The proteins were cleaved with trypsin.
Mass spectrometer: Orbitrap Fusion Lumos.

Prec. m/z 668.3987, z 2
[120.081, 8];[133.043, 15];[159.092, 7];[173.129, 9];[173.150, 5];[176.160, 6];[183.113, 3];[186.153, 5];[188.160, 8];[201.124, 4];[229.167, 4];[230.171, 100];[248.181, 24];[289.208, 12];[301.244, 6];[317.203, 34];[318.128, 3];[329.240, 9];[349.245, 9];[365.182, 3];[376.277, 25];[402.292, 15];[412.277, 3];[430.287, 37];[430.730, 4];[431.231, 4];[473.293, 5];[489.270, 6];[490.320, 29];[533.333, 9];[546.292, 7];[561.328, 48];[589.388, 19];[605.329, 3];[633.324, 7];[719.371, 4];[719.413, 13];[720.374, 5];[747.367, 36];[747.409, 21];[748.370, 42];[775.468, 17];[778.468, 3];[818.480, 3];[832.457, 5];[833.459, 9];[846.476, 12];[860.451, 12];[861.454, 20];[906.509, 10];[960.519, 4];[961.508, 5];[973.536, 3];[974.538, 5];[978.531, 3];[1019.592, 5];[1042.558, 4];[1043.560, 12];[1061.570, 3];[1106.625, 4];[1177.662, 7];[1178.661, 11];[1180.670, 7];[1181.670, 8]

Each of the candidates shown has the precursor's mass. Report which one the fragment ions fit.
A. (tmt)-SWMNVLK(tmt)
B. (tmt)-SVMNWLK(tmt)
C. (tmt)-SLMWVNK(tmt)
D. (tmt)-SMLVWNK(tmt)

(tmt)-SLMWVNK(tmt), choice C.

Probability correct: 99%
Peak identities: 376.277 is y1, 490.320 is y2, 589.388 is y3, 775.468 is y4, 906.509 is y5, 1019.592 is y6, 317.203 is b1, 430.287 is b2, 561.328 is b3, 747.409 is b4, 846.476 is b5, 960.519 is b6, 473.293 is y2-NH3, 412.277 is b2-H2O, 289.208 is a1, 402.292 is a2, 533.333 is a3, 719.413 is a4, 818.480 is a5, 159.092 is imm(W), 230.171 is whole tag